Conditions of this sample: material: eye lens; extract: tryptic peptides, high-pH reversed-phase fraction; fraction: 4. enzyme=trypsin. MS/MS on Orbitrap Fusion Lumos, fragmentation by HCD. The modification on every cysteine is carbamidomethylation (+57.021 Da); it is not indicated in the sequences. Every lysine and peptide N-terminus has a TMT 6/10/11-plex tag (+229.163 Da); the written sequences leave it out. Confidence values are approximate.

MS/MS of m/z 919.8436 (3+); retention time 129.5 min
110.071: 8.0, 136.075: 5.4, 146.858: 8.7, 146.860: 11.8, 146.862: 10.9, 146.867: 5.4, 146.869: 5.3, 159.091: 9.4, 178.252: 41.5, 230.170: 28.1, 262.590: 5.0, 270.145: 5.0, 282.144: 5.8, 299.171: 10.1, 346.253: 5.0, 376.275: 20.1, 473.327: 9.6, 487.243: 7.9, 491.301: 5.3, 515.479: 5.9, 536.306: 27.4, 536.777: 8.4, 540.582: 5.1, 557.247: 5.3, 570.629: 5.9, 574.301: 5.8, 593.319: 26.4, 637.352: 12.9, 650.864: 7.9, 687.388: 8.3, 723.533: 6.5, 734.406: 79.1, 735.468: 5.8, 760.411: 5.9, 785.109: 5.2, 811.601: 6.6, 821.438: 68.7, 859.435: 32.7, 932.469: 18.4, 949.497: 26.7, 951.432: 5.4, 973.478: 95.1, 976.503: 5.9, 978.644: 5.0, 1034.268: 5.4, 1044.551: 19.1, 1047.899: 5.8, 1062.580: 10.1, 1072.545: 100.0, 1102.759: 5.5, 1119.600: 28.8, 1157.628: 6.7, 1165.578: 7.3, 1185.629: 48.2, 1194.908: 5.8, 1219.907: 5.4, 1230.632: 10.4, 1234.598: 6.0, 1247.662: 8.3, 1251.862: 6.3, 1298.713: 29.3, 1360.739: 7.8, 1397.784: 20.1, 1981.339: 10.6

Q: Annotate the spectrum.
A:
* 376.275 = y1 +K
* 536.306 = y2 +C
* 637.352 = y3 +T
* 734.406 = y4 +P
* 821.438 = y5 +S
* 949.497 = y6 +Q
* 1062.580 = y7 +L
* 1119.600 = y8 +G
* 1247.662 = y9 +Q
* 1360.739 = y10 +L
* 574.301 = b3 +TNE
* 687.388 = b4 +L
* 859.435 = b6 +GD
* 973.478 = b8 +GG
* 1072.545 = b9 +V
* 1185.629 = b10 +L
* 1298.713 = b11 +L
* 1397.784 = b12 +V
* 932.469 = y6-NH3
* 1230.632 = y9-NH3
* 1044.551 = a9
* 1157.628 = a10
* 299.171 = internal LQG
* 230.170 = tag ion

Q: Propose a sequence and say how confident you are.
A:
  TNELGDGGVLLVLQGLQSPTCK (prob. 0.99)

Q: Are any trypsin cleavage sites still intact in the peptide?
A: Missed sites: 0.

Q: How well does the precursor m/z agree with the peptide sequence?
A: Error in ppm: -2.1 (calculated m/z 919.8455).